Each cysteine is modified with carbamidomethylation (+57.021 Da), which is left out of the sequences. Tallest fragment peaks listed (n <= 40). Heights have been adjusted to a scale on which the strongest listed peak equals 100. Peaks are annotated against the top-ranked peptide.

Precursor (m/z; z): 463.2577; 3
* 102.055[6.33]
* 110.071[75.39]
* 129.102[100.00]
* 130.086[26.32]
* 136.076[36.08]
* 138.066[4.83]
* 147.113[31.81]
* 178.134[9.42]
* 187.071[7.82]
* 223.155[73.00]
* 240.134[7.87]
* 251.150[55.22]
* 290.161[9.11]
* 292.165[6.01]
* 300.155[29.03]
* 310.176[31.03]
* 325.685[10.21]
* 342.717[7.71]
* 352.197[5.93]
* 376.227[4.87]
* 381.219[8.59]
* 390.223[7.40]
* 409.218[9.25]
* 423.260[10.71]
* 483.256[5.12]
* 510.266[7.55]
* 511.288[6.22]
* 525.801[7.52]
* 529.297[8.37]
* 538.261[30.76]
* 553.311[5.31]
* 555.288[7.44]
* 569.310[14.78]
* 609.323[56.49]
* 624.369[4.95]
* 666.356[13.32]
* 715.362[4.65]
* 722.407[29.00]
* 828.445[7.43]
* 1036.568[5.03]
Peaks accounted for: 102.055 (Imm-E), 110.071 (Imm-H), 129.102 (y1-H2O), 130.086 (y1-NH3), 136.076 (Imm-Y), 147.113 (y1), 187.071 (internal-GE), 223.155 (a2), 251.150 (b2), 292.165 (y2-H2O), 300.155 (internal-LGE), 310.176 (y2), 352.197 (b3), 381.219 (b7-H2O(2+)), 390.223 (b7(2+)), 409.218 (b4), 423.260 (y3), 483.256 (b9(2+)), 510.266 (a5), 538.261 (b5), 569.310 (y10(2+)), 609.323 (y5), 666.356 (b6), 722.407 (y6), 1036.568 (y9)
Putative IDs:
  HITGEKLGELYK - 0.99
Modified residues: none
Chemical formula: C63H102N16O19
Monoisotopic mass: 1386.7507 Da
Precursor error: +0.4 ppm
Explained intensity: 87%
Bond coverage: 9 of 11
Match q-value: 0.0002
Protein's organism: Homo sapiens
Neutral mass: 1386.751 Da
Stretches of unproven order: H1-I2, G8-E9

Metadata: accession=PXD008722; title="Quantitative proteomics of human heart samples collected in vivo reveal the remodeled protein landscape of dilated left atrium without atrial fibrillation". Source organism: Homo sapiens. For digestion, trypsin was used. Acquired on Q Exactive with HCD.